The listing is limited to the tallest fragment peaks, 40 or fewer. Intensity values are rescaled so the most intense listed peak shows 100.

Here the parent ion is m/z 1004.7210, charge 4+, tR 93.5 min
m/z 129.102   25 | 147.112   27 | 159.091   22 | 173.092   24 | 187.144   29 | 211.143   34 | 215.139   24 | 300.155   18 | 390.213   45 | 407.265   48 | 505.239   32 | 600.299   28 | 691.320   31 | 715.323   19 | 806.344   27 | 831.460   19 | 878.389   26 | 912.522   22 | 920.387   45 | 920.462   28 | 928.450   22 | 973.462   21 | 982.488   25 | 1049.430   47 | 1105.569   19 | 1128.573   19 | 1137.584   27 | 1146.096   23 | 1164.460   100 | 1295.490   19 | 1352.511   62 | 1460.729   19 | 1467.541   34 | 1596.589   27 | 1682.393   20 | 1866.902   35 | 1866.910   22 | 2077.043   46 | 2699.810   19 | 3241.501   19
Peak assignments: y1-H2O at 129.102; y1 at 147.112; W immonium at 159.091; b2 at 173.092; int IT-CO at 187.144; int PI at 211.143; int IT at 215.139; y3 at 390.213; y4 at 505.239; b6 at 600.299; y5 at 691.320; b7 at 715.323; y6 at 806.344; b8 at 878.389; y7 at 920.387; b9-H2O at 973.462; b17++ at 982.488; y8 at 1049.430; b20-NH3++ at 1137.584; b20++ at 1146.096; y9 at 1164.460; b13 at 1460.729; b16 at 1866.910; b18 at 2077.043
First choice: TAAEQVDYLEQLVDKYPIITIEDGM[+15.9949]DENDWDGWK
Match probability: 0.55
Not ruled out: TAAEQVDYLEQLVDKYP[+15.9949]IITIEDGMDENDWDGWK, probability 0.40
The fragments leave the site open.
Precursor neutral mass: 4014.855 Da

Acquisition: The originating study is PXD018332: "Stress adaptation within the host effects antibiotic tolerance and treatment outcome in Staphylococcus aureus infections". Sample source (organism): Staphylococcus aureus. Insoluble protein fraction digested with trypsin by microwave-assisted digestion (60°C, 30 min), dried, dissolved in 0.1% formic acid; nanoAcquity UPLC coupled to Q Exactive, HCD fragmentation. Experimental condition: extract: insoluble protein fraction, trypsin digest. The peptides result from digestion with trypsin. Source instrument: Q Exactive.